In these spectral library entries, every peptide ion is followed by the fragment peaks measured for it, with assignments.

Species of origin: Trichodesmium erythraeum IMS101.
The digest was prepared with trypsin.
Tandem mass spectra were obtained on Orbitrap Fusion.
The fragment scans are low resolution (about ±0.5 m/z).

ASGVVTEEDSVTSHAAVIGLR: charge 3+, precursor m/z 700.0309
129.23   13.84 | 198.17   41.46 (b3-H2O) | 216.13   17.64 (b3) | 231.15   13.59 | 269.23   11.24
287.18   54.79 (a4) | 315.17   29.93 (b4) | 345.25   22.20 (y3) | 458.32   19.36 (y4) | 512.80   10.11 (y10(2+))
557.33   16.19 (y5) | 562.27   10.54 (y11(2+)) | 605.81   21.34 (y12(2+)) | 606.34   11.73 | 628.41   30.57 (y6)
663.32   11.04 | 663.84   11.38 (y13(2+)) | 727.86   19.79 (y14(2+)) | 728.34   18.27 | 783.38   12.10 (y15-H2O(2+))
792.37   19.38 (y15(2+)) | 792.87   17.98 | 833.90   10.64 (y16-H2O(2+)) | 836.49   43.31 (y8) | 837.47   16.83 (y8 13C)
842.89   41.46 | 843.36   44.38 (y16(2+)) | 843.86   10.89 | 892.39   22.56 (y17(2+)) | 892.91   20.94
923.51   50.88 (y9) | 924.47   23.27 (y9 13C) | 1024.56   100.00 (y10) | 1025.53   51.56 (y10 13C) | 1123.62   20.52 (y11)
1124.56   11.69 (y11 13C) | 1210.59   17.83 (y12) | 1211.59   12.30 (y12 13C) | 1325.63   16.50 (y13) | 1326.60   11.70 (y13 13C)
Certainty: near certain, 99%